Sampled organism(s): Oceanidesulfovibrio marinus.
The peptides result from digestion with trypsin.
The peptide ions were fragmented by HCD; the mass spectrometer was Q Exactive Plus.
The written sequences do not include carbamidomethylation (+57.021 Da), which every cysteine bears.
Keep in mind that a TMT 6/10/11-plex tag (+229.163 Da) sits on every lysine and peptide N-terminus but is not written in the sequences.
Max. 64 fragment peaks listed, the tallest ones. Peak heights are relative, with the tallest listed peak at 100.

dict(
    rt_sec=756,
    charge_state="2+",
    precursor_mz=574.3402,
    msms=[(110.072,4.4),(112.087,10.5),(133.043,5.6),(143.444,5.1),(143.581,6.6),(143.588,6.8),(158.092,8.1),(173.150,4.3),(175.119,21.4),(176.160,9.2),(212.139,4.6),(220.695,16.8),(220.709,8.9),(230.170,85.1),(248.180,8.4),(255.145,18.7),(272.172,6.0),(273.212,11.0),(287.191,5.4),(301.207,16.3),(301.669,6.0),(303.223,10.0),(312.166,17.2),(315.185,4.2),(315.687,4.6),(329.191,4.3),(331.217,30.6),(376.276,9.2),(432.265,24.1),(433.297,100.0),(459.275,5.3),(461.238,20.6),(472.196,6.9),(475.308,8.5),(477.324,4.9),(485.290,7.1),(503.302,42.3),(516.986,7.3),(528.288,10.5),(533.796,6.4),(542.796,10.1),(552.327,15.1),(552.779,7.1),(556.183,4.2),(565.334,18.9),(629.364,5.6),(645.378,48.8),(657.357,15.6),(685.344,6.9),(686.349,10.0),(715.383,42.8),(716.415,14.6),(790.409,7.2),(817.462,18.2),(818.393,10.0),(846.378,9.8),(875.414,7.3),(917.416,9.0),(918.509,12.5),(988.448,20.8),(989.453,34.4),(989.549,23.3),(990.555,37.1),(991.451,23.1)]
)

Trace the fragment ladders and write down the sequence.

A neutral mass of 1146.666 Da follows from the precursor at m/z 574.3402 with charge 2+.

y series | from C-terminus | start H2O + H+ (19.018):
y1 376.276: +357.258 = K(+229.16)
y2 433.297: +57.021 = G
y4 645.378: +212.081 = tentatively D + P, order unknown
y5 716.415: +71.037 = A
y6 817.462: +101.047 = T
Final y -> MH+: 330.21 = T with the terminal +229.16

Series: b; read from: N-terminus; start: a proton (1.007):
b1 331.217: +330.210 = T with the terminal +229.16
b2 432.265: +101.048 = T
b3 503.302: +71.037 = A
b5 715.383: +212.081 = tentatively D + P, order unknown
MH+ less water exceeds the last b ion by 414.28, corresponding to tentatively G + K(+229.16), order unknown

Together the steps give TTA[gap 212.081]GK, with each open stretch written as its mass.

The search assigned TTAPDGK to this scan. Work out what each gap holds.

The gap of 212.081 is PD, calculated 212.080.
Total: 1146.665 Da calculated, 1146.666 Da from the precursor.

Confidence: 95%
Annotation: [(230.170, "tag ion"), (303.223, "a1"), (331.217, "b1"), (376.276, "y1"), (432.265, "b2"), (433.297, "y2"), (475.308, "a3"), (485.290, "b3-H2O"), (503.302, "b3"), (565.334, "precursor-H2O++"), (645.378, "y4"), (715.383, "b5"), (716.415, "y5"), (817.462, "y6")]